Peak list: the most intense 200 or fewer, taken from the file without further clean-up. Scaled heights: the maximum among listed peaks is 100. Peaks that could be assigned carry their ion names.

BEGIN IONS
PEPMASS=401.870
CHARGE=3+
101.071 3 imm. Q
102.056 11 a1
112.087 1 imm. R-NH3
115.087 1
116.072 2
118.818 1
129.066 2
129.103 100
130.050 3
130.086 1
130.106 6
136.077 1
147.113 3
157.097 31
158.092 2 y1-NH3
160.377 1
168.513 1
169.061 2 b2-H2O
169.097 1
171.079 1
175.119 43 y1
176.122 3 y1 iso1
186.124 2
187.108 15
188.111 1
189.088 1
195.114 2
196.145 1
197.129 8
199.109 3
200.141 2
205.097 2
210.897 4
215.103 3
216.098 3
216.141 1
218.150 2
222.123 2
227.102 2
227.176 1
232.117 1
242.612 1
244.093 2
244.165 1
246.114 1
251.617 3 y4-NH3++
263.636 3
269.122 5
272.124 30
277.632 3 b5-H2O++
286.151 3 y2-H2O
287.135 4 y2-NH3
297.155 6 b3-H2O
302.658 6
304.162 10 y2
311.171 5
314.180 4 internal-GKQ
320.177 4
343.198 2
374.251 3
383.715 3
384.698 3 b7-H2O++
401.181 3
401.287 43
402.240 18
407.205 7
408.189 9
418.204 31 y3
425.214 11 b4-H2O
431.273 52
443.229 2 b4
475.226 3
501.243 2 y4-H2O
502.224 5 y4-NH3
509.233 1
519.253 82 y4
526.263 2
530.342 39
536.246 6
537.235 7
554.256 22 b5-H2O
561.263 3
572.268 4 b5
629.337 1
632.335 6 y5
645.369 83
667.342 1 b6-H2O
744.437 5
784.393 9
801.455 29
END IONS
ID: EGKQEITNER
How sure: 99%
Theoretical neutral mass: 1202.5891 Da | Explained intensity: 31% | Residues whose order the peaks leave open: E1-Q4

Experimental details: The sample was sourced from Bacillus subtilis subsp. subtilis str. 168. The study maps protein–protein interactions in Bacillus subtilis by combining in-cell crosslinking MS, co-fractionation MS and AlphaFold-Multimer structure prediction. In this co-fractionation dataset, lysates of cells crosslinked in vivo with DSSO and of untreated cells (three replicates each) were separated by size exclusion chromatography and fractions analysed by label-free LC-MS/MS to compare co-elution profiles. Sample conditions: strain: 168. Proteolysis: trypsin. Instrument: Q Exactive.